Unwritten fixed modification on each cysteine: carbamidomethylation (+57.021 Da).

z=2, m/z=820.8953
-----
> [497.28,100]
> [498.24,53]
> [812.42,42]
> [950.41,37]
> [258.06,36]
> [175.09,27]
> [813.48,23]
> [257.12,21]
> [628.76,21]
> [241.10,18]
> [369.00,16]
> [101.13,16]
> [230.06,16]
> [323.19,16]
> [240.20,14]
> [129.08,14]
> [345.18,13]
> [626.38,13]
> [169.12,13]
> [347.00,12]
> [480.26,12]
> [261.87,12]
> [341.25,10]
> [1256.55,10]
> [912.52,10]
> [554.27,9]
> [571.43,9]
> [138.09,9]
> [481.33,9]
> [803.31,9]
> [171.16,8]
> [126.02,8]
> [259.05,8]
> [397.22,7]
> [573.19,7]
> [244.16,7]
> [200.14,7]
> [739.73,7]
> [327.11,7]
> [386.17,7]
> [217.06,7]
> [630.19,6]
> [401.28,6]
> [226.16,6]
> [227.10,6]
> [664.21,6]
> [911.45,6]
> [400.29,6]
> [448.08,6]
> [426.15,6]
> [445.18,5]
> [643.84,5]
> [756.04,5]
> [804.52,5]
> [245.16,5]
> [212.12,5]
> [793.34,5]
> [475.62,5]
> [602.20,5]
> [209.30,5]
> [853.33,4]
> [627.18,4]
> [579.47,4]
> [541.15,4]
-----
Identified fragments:
ion	m/z
y1	175.09
y3	400.29
y4	497.28
y5	626.38
y7	911.45
y10^2+	628.76
b2	129.08
b3	257.12
b4	386.17
y4-NH3	480.26
b4-NH3	369.00
a2	101.13
Assignment: GAQEPCSVWEPPKR
Probability: 99%
Not ruled out: nothing close
Modified residues: only the fixed ones
Formula: C71H109N21O22S
Share of listed intensity explained: 31%
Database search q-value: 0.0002
Order not fixed by the main ion series: G1-A2, P5-S7, V8-W9, P12-K13

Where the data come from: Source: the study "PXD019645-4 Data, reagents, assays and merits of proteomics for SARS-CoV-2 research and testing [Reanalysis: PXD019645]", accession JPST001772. For digestion, trypsin was used. Instrument for these spectra: Orbitrap Fusion Lumos. Expect fragment mass errors of up to 0.5 m/z.